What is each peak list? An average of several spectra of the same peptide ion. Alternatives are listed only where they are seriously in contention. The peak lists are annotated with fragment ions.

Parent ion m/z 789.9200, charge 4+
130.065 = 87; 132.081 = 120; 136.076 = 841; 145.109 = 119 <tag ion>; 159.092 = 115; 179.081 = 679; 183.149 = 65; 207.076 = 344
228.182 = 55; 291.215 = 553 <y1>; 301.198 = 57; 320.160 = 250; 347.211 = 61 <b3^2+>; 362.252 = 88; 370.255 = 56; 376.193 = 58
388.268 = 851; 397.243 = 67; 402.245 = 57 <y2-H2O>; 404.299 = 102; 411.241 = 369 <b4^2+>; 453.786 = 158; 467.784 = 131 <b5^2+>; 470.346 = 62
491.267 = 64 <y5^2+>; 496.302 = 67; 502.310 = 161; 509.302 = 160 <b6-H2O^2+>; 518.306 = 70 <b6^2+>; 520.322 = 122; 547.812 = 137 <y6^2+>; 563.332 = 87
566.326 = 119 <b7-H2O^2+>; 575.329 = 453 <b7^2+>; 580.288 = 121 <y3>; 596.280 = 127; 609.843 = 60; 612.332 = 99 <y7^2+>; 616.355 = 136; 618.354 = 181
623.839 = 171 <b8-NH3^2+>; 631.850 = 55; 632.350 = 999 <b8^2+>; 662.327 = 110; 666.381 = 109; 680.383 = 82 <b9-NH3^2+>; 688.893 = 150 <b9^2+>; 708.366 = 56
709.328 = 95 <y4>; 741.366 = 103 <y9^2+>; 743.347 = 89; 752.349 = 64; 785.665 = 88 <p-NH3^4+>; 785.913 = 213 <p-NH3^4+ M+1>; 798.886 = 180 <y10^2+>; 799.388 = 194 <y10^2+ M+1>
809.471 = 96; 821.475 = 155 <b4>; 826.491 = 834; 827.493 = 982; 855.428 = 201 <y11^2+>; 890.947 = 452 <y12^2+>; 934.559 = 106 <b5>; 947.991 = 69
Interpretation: (+144.10)-FK(+144.10)EQITNNIAIDEEELK(+144.10)EC(+57.02)EK(+144.10) (prob. 0.99)
Chemical formula: C126[13C]12H226N32[15N]4O45S | Calculated monoisotopic mass: 3155.6508 Da | Order not shown by the fragments: F1-E3, C19-E20

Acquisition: Sample: Plasmodium falciparum. Acquired with HCD fragmentation.